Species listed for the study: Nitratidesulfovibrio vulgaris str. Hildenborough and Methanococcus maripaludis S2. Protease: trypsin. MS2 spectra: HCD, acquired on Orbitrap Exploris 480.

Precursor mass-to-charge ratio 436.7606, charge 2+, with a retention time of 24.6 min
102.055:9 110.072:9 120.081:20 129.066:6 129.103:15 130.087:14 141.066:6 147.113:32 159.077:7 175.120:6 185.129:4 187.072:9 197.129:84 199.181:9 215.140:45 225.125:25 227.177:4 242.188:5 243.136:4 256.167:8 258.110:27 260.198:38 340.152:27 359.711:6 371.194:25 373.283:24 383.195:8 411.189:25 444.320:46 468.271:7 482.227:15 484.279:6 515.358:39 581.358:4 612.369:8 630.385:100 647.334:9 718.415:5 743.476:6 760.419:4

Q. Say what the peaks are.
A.
630.385	y6
444.320	y4
215.140	a2
515.358	y5
260.198	y2
147.113	y1
340.152	b3-H2O
258.110	int(DAA)
411.189	b4-H2O
225.125	b2-H2O
371.194	int(LDAA)
373.283	y3
129.103	y1-H2O
482.227	b5-H2O
130.087	y1-NH3
102.055	a1
199.181	int(LL-CO)
187.072	int(DA)
256.167	int(AAL)
612.369	y6-H2O
159.077	int(DA-CO)
743.476	y7
242.188	y2-H2O
227.177	int(LL)
243.136	b2
185.129	int(AL)

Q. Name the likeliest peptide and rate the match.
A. ELDAALLK, near certain

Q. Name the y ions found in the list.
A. y1, y2, y3, y4, y5, y6 and y7.

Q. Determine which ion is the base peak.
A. Identity of m/z 630.385: y6 - the last 6 residues (DAALLK), charge 1+.

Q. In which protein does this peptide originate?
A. D-lactate dehydrogenase (cytochrome) (DVU_0253, Q72FG1, Nitratidesulfovibrio vulgaris), residues 778 to 785.